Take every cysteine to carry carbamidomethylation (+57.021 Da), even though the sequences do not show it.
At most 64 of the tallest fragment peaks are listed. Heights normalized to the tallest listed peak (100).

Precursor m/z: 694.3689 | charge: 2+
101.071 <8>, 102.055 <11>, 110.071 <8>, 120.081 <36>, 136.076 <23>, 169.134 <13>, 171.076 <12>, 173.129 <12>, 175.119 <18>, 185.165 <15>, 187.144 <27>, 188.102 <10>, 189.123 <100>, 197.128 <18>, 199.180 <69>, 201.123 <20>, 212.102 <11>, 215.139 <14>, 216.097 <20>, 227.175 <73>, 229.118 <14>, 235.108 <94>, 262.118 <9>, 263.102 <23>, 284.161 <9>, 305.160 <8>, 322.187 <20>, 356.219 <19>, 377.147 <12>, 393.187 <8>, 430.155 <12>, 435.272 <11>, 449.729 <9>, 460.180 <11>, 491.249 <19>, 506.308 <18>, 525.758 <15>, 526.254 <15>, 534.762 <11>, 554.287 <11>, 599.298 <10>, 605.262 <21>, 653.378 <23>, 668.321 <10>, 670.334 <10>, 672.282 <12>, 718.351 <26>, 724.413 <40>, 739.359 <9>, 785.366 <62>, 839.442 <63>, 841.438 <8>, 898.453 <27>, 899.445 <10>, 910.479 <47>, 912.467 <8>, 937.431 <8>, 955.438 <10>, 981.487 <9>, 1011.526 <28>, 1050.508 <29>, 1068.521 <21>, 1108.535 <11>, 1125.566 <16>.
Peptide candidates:
1) ILEAGDADLTSILG: high, 99%
Modified residues: none
Monoisotopic mass: 1386.7242 Da
Bond coverage: 7 of 13
What each peak is: 102.055 is immonium E; 189.123 is y2+; 199.180 is a2+; 227.175 is b2+; 356.219 is b3+; 599.298 is b6+; 670.334 is b7+; 785.366 is b8+; 898.453 is b9+; 981.487 is b10-H2O+; 1068.521 is b11-H2O+

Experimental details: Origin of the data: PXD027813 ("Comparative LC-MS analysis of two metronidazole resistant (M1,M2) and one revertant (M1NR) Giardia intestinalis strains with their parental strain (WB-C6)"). The analysed material came from Giardia lamblia ATCC 50803. The sample: material: trophozoite cells; medium: TYI-S-33; strain: WB-C6; genotype: parental, metronidazole sensitive. The proteins underwent trypsin digestion. Instrument: Q Exactive Plus; fragmentation: HCD.